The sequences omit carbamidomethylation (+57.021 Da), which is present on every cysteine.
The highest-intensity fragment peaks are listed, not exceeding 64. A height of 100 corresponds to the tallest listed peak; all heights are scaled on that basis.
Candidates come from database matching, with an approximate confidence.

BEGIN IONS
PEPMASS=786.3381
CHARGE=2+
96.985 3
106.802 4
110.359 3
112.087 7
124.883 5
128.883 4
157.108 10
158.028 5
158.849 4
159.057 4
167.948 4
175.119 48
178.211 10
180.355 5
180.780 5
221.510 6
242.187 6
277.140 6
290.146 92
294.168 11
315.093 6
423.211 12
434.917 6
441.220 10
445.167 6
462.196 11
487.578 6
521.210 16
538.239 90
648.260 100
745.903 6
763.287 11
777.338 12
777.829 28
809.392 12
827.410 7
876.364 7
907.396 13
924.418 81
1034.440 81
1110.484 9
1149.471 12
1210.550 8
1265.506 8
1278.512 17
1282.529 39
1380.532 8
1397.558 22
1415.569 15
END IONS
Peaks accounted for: y1 +R at 175.119 | y2 +D at 290.146 | y4 +GD at 462.196 | y6 +GE at 648.260 | y7 +N(+0.98) at 763.287 | y8 +I at 876.364 | y10 +GT at 1034.440 | y11 +N(+0.98) at 1149.471 | y12 +E at 1278.512 | y13 +H at 1415.569 | b2 +RH at 294.168 | b3 +E at 423.211 | b4 +N(+0.98) at 538.239 | b7 +GTI at 809.392 | b8 +N(+0.98) at 924.418 | b10 +GE at 1110.484 | b12 +GD at 1282.529 | b13 +D at 1397.558 | y1-H2O at 157.108 | y4-NH3 at 445.167 | b2-NH3 at 277.140 | b4-NH3 at 521.210 | b8-NH3 at 907.396 | b12-NH3 at 1265.506 | b13-NH3 at 1380.532 | precursor-H2O(2+) at 777.338 | precursor-NH3(2+) at 777.829 | imm. R-NH3 at 112.087
First choice: RHEN(+0.98)GTIN(+0.98)GEGDDR
Certainty: firm
Mods: deamidation on N4 and deamidation on N8
Elemental formula: C60H94N22O28
Theoretical neutral mass: 1570.6608 Da
Intensity explained: 87%
Backbone bonds with an ion: 10 of 13
Neutral mass: 1570.662 Da
Stretches of unproven order: G5-T6, G9-E10, G11-D12

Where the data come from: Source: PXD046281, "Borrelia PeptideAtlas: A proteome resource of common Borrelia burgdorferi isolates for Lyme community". Organism(s): Borreliella burgdorferi. Conditions of this sample: run type: fraction series; strain: B31-5A4; extract: total proteome, high pH reversed-phase fractionation; fraction: fraction 3.